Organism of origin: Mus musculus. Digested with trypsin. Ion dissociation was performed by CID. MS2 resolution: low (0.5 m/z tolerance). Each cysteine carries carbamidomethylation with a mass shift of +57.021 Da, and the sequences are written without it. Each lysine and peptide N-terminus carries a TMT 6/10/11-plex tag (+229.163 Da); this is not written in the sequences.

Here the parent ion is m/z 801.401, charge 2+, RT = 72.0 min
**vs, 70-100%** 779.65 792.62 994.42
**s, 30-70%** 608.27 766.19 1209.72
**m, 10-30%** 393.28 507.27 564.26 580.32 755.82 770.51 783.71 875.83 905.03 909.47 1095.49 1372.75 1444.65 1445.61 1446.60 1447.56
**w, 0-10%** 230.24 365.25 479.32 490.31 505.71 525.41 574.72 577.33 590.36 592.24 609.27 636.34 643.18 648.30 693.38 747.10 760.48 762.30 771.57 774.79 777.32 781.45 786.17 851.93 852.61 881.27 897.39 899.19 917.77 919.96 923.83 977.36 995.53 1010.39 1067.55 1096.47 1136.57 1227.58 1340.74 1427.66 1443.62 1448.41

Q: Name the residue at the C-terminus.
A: Arginine, symbol R.

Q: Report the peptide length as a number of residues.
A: The peptide is 12 residues long.

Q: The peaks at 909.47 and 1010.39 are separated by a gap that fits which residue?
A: Observed difference: 100.92. Matching residue: threonine (T). Residue mass: 101.05.

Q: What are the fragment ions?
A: 592.24 -> y5, 693.38 -> y6, 897.39 -> y8, 994.42 -> y9, 1095.49 -> y10, 1209.72 -> y11, 393.28 -> b1, 507.27 -> b2, 608.27 -> b3, 762.30 -> b5, 909.47 -> b6, 1010.39 -> b7, 1067.55 -> b8, 1227.58 -> b9, 1340.74 -> b10, 1427.66 -> b11, 977.36 -> y9-NH3, 490.31 -> b2-NH3, 590.36 -> b3-H2O, 365.25 -> a1, 479.32 -> a2, 580.32 -> a3, 792.62 -> p-H2O 2+, 609.27 -> b3 isotope, 995.53 -> y9 isotope, 1096.47 -> y10 isotope

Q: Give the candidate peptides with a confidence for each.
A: YNTPGFTGCLSR
Estimated confidence: very strong
Also possible: none in contention

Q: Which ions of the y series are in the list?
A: y5, y6, y8, y9, y10 and y11.

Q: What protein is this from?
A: Contactin-associated protein-like 2 (Cntnap2, Q9CPW0), residues 1171 to 1182.